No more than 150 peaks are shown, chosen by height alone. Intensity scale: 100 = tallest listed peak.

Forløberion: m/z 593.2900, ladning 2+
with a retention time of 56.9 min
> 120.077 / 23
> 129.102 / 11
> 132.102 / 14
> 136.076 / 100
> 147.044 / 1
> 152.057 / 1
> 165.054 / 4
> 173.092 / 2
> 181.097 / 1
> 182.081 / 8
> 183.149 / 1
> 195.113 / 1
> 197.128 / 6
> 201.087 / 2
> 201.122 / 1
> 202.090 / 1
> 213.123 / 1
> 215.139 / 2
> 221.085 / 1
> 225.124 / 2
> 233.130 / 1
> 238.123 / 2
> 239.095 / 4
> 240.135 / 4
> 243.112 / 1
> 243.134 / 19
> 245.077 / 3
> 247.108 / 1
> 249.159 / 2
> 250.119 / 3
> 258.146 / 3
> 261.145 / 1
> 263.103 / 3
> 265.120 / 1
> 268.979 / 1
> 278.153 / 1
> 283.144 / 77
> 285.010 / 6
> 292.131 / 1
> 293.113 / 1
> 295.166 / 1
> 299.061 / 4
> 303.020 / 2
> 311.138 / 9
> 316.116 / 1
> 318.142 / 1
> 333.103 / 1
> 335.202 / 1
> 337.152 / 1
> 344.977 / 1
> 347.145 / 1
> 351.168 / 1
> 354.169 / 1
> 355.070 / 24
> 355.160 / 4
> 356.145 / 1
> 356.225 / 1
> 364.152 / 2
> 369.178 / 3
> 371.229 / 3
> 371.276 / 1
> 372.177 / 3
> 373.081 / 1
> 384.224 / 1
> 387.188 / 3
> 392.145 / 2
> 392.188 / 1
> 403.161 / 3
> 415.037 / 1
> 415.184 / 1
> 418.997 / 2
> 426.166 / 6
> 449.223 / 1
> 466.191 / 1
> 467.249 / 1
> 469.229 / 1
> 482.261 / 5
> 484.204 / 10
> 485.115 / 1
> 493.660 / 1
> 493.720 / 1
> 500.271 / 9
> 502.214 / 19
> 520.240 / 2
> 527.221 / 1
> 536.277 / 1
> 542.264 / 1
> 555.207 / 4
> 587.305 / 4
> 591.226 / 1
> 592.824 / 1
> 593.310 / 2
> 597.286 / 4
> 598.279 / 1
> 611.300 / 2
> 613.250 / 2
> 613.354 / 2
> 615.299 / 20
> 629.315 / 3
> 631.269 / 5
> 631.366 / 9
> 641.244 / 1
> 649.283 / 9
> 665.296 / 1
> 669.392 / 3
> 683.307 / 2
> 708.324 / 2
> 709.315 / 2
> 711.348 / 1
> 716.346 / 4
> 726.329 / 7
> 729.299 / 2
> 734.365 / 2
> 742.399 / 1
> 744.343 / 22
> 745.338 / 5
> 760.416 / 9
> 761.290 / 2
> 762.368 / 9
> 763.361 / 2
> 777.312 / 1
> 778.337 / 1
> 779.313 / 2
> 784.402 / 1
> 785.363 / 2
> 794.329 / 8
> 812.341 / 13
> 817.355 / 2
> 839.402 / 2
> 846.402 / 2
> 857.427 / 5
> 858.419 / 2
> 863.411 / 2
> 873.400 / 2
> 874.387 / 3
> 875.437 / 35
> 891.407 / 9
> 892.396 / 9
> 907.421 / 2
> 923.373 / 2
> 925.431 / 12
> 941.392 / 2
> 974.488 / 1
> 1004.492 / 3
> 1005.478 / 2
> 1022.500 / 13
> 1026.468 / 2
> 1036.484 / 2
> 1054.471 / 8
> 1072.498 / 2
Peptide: YFDEKELEL [near certain]
Modifications: none; Calculated mass: 1184.5601 Da; Precursor error: +4.5 ppm; Protein's organism: Homo sapiens; Observed mass: 1184.565 Da; Order not fixed by the main ion series: none
Annotation: Y immonium 136.076, a2+ 283.144, y7+ 875.437, DEKE internal 502.214, y2-H2O+ 243.134, y1+ 132.102, b6+ 812.341, y8+ 1022.500, b7+ 925.431, y5+ 631.366, b2+ 311.138, EKEL internal 500.271, y6+ 760.416, b6-H2O+ 794.329, b8+ 1054.471, b3+ 426.166, y7-H2O+ 857.427, EK-H2O internal 240.135, b4+ 555.207, ELE internal 372.177, y8-H2O+ 1004.492, EKE-H2O internal 369.178, KEL internal 371.229, FD internal 263.103, DE internal 245.077, EKE internal 387.188, EK internal 258.146, y7-NH3+ 858.419, y5-H2O+ 613.354, y8-NH3+ 1005.478, FDE internal 392.145, FDEK internal 520.240, b7-H2O+ 907.421, b5+ 683.307, b5-H2O+ 665.296, y2+ 261.145, y6-H2O+ 742.399, ELE-H2O internal 354.169

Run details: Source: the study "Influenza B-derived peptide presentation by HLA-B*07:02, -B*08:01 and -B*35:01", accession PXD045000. The sample material stems from Homo sapiens. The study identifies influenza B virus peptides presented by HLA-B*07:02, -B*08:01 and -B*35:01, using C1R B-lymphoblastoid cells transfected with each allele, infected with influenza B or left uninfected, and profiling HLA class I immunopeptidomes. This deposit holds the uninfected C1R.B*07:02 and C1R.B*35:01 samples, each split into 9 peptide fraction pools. Protease: none. Tandem mass spectra were obtained on Q Exactive.